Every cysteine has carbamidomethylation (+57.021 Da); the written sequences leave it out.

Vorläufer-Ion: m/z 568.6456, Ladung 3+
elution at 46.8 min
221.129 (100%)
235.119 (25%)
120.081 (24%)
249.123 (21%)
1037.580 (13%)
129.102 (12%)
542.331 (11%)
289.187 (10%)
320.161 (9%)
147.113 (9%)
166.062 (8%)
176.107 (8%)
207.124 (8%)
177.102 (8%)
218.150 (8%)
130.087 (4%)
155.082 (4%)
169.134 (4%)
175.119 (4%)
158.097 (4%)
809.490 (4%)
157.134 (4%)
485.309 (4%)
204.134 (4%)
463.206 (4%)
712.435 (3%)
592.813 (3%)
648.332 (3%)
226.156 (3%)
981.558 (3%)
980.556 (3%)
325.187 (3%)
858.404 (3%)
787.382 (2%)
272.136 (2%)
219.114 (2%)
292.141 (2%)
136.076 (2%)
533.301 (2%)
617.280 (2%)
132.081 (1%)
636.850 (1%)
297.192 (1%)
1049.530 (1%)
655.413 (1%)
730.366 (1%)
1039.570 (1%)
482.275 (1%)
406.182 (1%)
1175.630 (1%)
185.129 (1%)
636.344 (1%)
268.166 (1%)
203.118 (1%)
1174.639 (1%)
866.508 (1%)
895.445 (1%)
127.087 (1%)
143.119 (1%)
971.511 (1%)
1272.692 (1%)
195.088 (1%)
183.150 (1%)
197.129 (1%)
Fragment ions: y1 +K at 147.113; y2 +A at 218.150; y3 +A at 289.187; y5 +PV at 485.309; y6 +G at 542.331; y7 +I at 655.413; y8 +G at 712.435; y9 +P at 809.490; y10 +G at 866.508; y12 +GG at 980.556; y13 +G at 1037.580; y14 +H at 1174.639; y15^2+ +P at 636.344; b2 +TF at 249.123; b3 +A at 320.161; b10 at 895.445; y1-H2O at 129.102; y1-NH3 at 130.087; a2 at 221.129; internal-GP-CO at 127.087; internal-GP at 155.082; internal-AI-CO at 157.134; internal-PV-CO at 169.134; internal-AI at 185.129; internal-HG at 195.088; internal-PV at 197.129; internal-PH-CO at 207.124; internal-FA at 219.114; internal-PH at 235.119; internal-PGI at 268.166; internal-PHG at 292.141; internal-GPGI at 325.187; internal-PHGGG at 406.182; internal-PHGGGG at 463.206; imm F at 120.081; y15^2+ isotope at 636.850; y12 isotope at 981.558
Candidate: TFAIPHGGGGPGIGPVAAK, very high
Calculated mass: 1702.9155 Da; Error: -0.3 ppm; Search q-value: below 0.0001; From protein: Glycine dehydrogenase (decarboxylating) (gcvP, A0AAJ5SK22); Position in protein: 730-748; Measured neutral mass: 1702.915 Da

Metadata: The sample under study is from Microbacterium sp. Enzyme: trypsin. Data were collected on Q Exactive HF.